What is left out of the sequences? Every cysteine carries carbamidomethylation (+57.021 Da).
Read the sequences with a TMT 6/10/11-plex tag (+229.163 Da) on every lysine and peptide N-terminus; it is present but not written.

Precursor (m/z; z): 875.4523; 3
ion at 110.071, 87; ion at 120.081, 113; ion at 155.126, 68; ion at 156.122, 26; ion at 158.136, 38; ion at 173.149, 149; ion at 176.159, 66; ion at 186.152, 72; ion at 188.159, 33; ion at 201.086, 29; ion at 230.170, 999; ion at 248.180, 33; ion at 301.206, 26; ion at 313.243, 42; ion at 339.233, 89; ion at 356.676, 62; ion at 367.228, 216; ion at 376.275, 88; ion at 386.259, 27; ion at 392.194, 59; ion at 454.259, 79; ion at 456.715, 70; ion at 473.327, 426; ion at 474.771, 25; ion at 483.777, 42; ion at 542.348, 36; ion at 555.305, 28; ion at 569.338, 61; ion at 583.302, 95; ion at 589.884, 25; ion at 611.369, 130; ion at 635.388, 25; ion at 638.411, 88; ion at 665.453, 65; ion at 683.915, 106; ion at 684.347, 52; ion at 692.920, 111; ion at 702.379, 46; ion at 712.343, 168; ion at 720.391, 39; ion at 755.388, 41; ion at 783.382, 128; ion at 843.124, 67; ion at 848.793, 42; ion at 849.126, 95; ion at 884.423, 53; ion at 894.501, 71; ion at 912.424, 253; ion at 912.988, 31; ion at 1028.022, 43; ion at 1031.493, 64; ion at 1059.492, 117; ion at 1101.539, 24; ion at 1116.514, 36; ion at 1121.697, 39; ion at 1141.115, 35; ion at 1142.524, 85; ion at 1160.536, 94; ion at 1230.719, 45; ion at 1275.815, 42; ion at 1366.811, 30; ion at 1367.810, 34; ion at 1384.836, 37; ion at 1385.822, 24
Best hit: HSEEAEFTPPLKCS[Phospho]PK
Probability correct: 95%
Intensity explained: 69%; Bond coverage: 11 of 15; Taxon: Homo sapiens; Neutral mass: 2623.335 Da; Order not fixed by the main ion series: P9-K12, C13-S14
Identified fragments: {"110.071": "H immonium", "120.081": "F immonium", "201.086": "internal EA", "230.170": "intact tag", "339.233": "a1", "356.676": "b4^2", "367.228": "b1", "376.275": "y1", "392.194": "b5^2", "454.259": "b2", "456.715": "b6^2", "473.327": "y2", "542.348": "y3-98", "555.305": "a3", "583.302": "b3", "635.388": "y7-98^2", "665.453": "internal PPLK", "683.915": "y8-98^2", "684.347": "a4", "702.379": "y4-98", "712.343": "b4", "755.388": "a5", "783.382": "b5", "884.423": "a6", "912.424": "b6", "912.988": "b12^2", "1031.493": "a7", "1059.492": "b7", "1116.514": "b15-17^2", "1142.524": "b8-18", "1160.536": "b8"}

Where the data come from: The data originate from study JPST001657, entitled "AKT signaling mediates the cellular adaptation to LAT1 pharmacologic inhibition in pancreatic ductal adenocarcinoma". The specimen is from Homo sapiens. The enzyme used for digestion was trypsin. Which instrument? Q Exactive.